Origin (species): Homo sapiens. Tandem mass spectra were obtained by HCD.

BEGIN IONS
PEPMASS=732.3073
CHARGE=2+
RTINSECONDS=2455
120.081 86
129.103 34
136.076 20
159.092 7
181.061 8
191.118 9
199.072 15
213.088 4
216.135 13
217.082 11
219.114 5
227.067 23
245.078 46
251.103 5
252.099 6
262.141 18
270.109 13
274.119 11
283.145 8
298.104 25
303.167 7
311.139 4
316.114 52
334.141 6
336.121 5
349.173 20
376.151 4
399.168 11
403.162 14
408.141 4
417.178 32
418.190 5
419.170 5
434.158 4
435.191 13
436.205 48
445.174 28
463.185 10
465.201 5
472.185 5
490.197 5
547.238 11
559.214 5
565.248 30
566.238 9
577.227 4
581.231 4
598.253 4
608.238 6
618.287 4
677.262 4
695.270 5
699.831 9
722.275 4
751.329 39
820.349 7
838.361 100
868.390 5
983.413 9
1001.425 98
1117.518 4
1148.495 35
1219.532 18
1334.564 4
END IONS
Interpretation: EDAFYSWESSKD (99%)
Chemical formula: C65H86N14O25
Precursor error: +7.6 ppm
Bond coverage: 10 of 11
Observed mass: 1462.600 Da
Order not shown by the fragments: K11-D12
Marked peaks:
* 262.141 = y2
* 349.173 = y3
* 436.205 = y4
* 565.248 = y5
* 751.329 = y6
* 838.361 = y7
* 1001.425 = y8
* 1148.495 = y9
* 1219.532 = y10
* 1334.564 = y11
* 245.078 = b2
* 316.114 = b3
* 463.185 = b4
* 547.238 = y5-H2O
* 820.349 = y7-H2O
* 983.413 = y8-H2O
* 566.238 = y9-NH3^2
* 227.067 = b2-H2O
* 298.104 = b3-H2O
* 445.174 = b4-H2O
* 608.238 = b5-H2O
* 695.270 = b6-H2O
* 217.082 = a2
* 435.191 = a4
* 191.118 = int AF-CO
* 216.135 = int SK
* 219.114 = int AF
* 251.103 = int YS
* 274.119 = int SW
* 283.145 = int FY-CO
* 303.167 = int SSK
* 311.139 = int FY
* 334.141 = int DAF
* 403.162 = int SWE
* 490.197 = int SWES
* 120.081 = F immonium
* 136.076 = Y immonium
* 159.092 = W immonium